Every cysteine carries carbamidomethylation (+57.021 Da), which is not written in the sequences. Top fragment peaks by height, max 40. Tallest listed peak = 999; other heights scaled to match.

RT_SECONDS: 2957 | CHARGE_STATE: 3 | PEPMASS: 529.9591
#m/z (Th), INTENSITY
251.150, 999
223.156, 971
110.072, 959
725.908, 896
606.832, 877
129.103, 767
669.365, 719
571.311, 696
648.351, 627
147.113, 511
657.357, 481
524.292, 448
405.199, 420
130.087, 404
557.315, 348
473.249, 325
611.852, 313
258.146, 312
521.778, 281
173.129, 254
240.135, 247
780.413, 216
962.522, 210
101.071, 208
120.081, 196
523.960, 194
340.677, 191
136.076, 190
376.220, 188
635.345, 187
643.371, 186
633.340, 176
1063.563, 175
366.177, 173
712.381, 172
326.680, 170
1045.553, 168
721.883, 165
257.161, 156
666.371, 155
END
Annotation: 101.071 imm Q; 110.072 imm H; 120.081 imm F; 129.103 y1-H2O; 130.087 y1-NH3; 136.076 imm Y; 147.113 y1; 223.156 a2; 251.150 b2; 257.161 y2-H2O; 258.146 y2-NH3; 366.177 b3; 376.220 y3; 473.249 b7++; 521.778 b8++; 523.960 precursor-H2O+++; 571.311 b9++; 606.832 b10++; 611.852 y10++; 648.351 b11-H2O++; 657.357 b11++; 669.365 y11++; 712.381 b12-H2O++; 725.908 y12++
Candidate: HLDFLRYPVATQK
Confidence in the match: near certain
Elemental formula: C74H114N20O19
Calculated mass: 1586.8569 Da
Mass error: -0.9 ppm
Matched intensity: 76%
Bond coverage: 9 of 12
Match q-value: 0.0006
Order not shown by the fragments: F4-Y7

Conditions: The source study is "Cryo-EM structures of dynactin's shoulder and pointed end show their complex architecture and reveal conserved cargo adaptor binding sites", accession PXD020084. Organism of origin: Homo sapiens. Structural study of the dynactin complex combining cryo-EM with crosslinking mass spectrometry to build models of the shoulder and pointed end. Purified dynactin was crosslinked with BS3, digested, and crosslinked peptides were enriched by strong cation exchange and size exclusion chromatography fractionation before LC-MS/MS; crosslinks support subunit assignment. Experimental condition: run type: fraction series; material: purified dynactin complex from brain; treatment: BS3 crosslinking; dose: 1.5 mM BS3; time: 2 hours crosslinking at 4 °C; extract: strong cation exchange crosslink enrichment; fraction: SCX fractions 22-23. Proteins were cut into peptides with trypsin. The data come from Orbitrap Fusion Lumos.